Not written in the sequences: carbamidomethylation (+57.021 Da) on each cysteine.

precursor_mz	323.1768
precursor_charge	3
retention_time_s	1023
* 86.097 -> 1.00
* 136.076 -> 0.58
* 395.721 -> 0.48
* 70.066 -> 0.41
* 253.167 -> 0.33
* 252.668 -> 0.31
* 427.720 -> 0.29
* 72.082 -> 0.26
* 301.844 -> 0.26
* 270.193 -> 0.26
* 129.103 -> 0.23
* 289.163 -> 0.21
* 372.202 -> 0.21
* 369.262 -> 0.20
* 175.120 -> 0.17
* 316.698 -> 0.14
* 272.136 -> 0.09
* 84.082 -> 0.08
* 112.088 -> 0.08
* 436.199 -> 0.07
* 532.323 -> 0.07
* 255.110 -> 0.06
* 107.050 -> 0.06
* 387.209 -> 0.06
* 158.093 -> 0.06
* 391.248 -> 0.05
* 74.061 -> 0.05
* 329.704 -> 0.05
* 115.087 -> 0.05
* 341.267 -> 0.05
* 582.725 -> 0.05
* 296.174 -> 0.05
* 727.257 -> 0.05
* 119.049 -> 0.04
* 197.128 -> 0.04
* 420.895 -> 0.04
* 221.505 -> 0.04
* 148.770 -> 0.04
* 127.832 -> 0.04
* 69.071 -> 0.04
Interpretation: IRVYM(ox)NR, probability 99%
Modified residues: oxidation on M5 | Chemical formula: C41H70N14O11S | Calculated monoisotopic mass: 966.5069 Da | Error: +1.7 ppm | Share of listed intensity explained: 70% | Bonds covered: 6 of 6 | Protein: Nuclear nucleic acid-binding protein C1D (C1D, Q13901) | Residues: 90-96 | Species: Homo sapiens | Measured neutral mass: 966.509 Da | Order not shown by the fragments: none
Explained peaks:
immonium V 72.082
immonium L/I 86.097
immonium R-NH3 112.088
immonium Y 136.076
y1-NH3 158.093
y1 175.120
b2-NH3 253.167
b2 270.193
y2-NH3 272.136
y2 289.163
prec-CH4SO+++ 301.844
a3 341.267
b3 369.262
y3-CH4SO 372.202
y6-CH4SO++ 395.721
y6++ 427.720
y3 436.199
b4 532.323

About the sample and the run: Biological source: Homo sapiens. Sample conditions: treatment: SP1 motif DNA; method: label-free; reduction/alkylation: TCEP and MMTS. Cleavage enzyme: trypsin. Fragmentation was carried out by HCD.